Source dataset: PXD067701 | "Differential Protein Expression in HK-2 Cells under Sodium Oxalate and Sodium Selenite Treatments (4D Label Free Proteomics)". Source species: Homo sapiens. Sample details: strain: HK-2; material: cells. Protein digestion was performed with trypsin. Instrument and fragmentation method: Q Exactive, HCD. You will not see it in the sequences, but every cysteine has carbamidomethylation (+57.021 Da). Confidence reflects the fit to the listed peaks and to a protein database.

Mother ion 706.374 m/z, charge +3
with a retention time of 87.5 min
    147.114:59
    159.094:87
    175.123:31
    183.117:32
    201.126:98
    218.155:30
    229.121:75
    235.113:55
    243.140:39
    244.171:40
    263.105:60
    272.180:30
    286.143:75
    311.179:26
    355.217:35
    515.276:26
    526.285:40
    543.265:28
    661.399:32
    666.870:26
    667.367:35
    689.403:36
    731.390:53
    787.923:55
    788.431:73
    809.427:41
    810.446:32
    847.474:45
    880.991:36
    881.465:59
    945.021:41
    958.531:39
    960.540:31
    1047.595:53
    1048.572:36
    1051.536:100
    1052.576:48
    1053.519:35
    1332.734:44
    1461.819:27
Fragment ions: 147.114 is y(1) +K, 218.155 is y(2) +A, 661.399 is y(6), 847.474 is y(8) +AD, 960.540 is y(9) +L, 1047.595 is y(10) +S, 1332.734 is y(13) +GDL, 666.870 is y(13)++, 731.390 is y(14)++ +E, 787.923 is y(15)++ +L, 229.121 is b(2) +LD, 286.143 is b(3) +G, 543.265 is b(5) +AW, 201.126 is a(2), 159.094 is imm W, 667.367 is y(13)++ M+1, 788.431 is y(15)++ M+1
Candidate sequences:
  LDGAWLEGDLSLADKDVTAK (90%)
Mods: none; Elemental formula: C93H149N23O33; Theoretical neutral mass: 2116.0688 Da; Intensity explained: 49%; Source protein: Protein AHNAK2 (AHNAK2, Q8IVF2); Protein positions: 975-994; Species: Homo sapiens; Precursor neutral mass: 2116.100 Da; Order not fixed by the main ion series: L1-D2, A4-W5, G8-L10, A13-D14, K15-T18